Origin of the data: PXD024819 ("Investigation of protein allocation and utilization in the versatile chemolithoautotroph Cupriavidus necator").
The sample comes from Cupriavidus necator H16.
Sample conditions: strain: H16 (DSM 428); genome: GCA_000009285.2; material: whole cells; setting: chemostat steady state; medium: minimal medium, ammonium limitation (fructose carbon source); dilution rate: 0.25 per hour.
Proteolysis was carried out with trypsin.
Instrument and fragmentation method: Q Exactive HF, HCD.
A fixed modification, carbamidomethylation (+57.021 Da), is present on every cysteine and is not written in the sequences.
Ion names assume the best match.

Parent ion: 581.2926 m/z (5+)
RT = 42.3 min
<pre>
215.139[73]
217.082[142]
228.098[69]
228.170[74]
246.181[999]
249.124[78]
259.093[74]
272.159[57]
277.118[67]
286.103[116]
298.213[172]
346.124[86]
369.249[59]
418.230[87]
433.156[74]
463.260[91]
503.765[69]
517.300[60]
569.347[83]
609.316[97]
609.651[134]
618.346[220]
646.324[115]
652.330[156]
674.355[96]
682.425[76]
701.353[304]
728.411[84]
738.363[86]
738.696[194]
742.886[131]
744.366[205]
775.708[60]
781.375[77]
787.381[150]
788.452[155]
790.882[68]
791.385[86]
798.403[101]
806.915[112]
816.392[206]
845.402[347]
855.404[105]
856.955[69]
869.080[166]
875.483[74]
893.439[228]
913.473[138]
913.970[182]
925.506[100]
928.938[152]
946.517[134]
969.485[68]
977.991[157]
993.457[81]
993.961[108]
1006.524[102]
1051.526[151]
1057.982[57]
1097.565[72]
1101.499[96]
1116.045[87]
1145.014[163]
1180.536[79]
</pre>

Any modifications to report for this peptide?
Nope.

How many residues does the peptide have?
Length: 27 residues.

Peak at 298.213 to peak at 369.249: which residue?
For a gap of 71.036, the match is alanine (A), with residue mass 71.037.

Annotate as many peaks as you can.
y2 +VK (246.181) | y4 +GD (418.230) | y5 +V (517.300) | y6 +T (618.346) | y8 +GI (788.452) | y9 +H (925.506) | y9^2 (463.260) | y11 +GD (1097.565) | y13^2 +HL (674.355) | y14^2 +H (742.886) | y15^2 +Q (806.915) | y17^2 +NV (913.473) | y17^3 (609.316) | y18^2 +E (977.991) | y18^3 (652.330) | y19^2 +F (1051.526) | y19^3 (701.353) | y20^2 +E (1116.045) | y20^3 (744.366) | y21^3 +E (787.381) | y22^3 +S (816.392) | y23^3 +S (845.402) | y24^3 +A (869.080) | b3 +ALL (298.213) | b4 +A (369.249) | y2-18 (228.170) | y15-17^2 (798.403) | y18-17^2 (969.485) | int(IT) (215.139) | int(SE) (217.082) | int(EF-28) (249.124) | int(EE) (259.093) | int(LAS) (272.159) | int(EF) (277.118) | int(SEE) (346.124) | int(SSEE) (433.156) | y17^3 13C (609.651) | y17^2 13C (913.970)

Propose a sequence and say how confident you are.
ALLASSEEFENVQHHLGDHGITVGDVK, probability 99%

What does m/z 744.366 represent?
The annotation at m/z 744.366 is y20^3, which stands for the last 20 residues (EFENVQHHLGDHGITVGDVK), charge 3+.

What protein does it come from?
Dihydrolipoyl dehydrogenase (odhL, P52992), residues 61 to 87.